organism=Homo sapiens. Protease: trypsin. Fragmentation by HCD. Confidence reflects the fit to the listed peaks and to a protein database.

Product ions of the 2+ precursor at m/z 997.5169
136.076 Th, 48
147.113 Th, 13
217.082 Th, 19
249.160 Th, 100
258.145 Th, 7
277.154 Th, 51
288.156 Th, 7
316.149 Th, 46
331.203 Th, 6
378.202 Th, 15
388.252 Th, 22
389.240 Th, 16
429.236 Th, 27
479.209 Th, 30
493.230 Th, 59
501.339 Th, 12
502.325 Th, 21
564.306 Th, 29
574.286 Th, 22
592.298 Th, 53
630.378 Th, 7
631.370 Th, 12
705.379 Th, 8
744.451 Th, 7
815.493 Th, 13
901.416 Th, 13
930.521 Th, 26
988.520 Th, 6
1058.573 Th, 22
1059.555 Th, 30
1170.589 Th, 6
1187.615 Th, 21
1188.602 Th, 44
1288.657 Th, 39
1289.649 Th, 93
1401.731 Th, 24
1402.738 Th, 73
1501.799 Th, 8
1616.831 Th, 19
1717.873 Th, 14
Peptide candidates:
  YITDVLTEEDALEILQ(deam)K, 99%
Modifications: deamidation on Q16; Elemental formula: C89H144N18O33; Theoretical neutral mass: 1993.0143 Da; Precursor mass error: +2.5 ppm; Intensity explained: 81%; Bonds covered: 14 of 16; Taxon: Homo sapiens; Stretches of unproven order: Y1-I2, L15-Q16
Assignments: [(249.160, "a2"), (1289.649, "y11"), (1402.738, "y12"), (493.230, "b4"), (592.298, "b5"), (277.154, "b2"), (136.076, "immonium Y"), (316.149, "TDV internal"), (1188.602, "y10"), (1059.555, "y9"), (564.306, "a5"), (429.236, "ITDV internal"), (930.521, "y8"), (574.286, "b5-H2O"), (502.325, "y4"), (217.082, "TD internal"), (1616.831, "y14"), (389.240, "y3"), (378.202, "b3"), (1717.873, "y15"), (815.493, "y7"), (147.113, "y1"), (631.370, "y5"), (705.379, "b6"), (1501.799, "y13"), (258.145, "y2-H2O"), (744.451, "y6"), (1170.589, "y10-H2O"), (988.520, "parent-H2O++")]